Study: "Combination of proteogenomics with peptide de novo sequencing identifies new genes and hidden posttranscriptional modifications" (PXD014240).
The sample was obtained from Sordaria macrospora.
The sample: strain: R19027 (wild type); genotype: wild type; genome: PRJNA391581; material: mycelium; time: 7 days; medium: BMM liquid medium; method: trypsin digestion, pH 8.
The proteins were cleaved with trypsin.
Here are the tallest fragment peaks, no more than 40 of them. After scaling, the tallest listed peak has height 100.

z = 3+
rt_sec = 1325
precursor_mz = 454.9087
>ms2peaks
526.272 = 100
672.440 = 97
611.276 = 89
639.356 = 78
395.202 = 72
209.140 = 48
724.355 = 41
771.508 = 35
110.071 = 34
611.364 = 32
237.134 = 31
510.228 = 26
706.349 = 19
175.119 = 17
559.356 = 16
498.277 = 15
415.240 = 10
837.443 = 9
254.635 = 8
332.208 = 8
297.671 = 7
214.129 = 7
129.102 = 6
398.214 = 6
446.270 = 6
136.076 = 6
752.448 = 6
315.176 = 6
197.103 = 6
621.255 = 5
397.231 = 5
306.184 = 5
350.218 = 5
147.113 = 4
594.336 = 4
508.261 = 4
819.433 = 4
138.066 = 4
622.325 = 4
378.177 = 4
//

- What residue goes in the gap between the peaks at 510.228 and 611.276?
  Peak-to-peak difference 101.048; matches threonine (T), residue mass 101.048.

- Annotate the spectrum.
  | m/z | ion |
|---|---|
| 175.119 | y1 +R |
| 395.202 | y3 +GY |
| 510.228 | y4 +D |
| 611.276 | y5 +T |
| 724.355 | y6 +L |
| 837.443 | y7 +I |
| 214.129 | b2 +GR |
| 398.214 | b4 +PS |
| 526.272 | b5 +Q |
| 639.356 | b6 +I |
| 378.177 | y3-17 |
| 706.349 | y6-18 |
| 819.433 | y7-18 |
| 197.103 | b2-17 |
| 508.261 | b5-18 |
| 254.635 | b5-18^2+ |
| 622.325 | b6-17 |
| 498.277 | a5 |
| 611.364 | a6 |
| 136.076 | imm. Y |

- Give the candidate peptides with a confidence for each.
  - GRPSQILTDGYR (0.99)

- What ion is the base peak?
  m/z 526.272 is assigned as b5, that is, the first 5 residues (GRPSQ), charge 1+.

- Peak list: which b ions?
  b2, b4, b5 and b6.

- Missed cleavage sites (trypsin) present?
  None were missed.

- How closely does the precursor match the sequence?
  That is an error of -0.7 ppm, since the calculated m/z is 454.9090.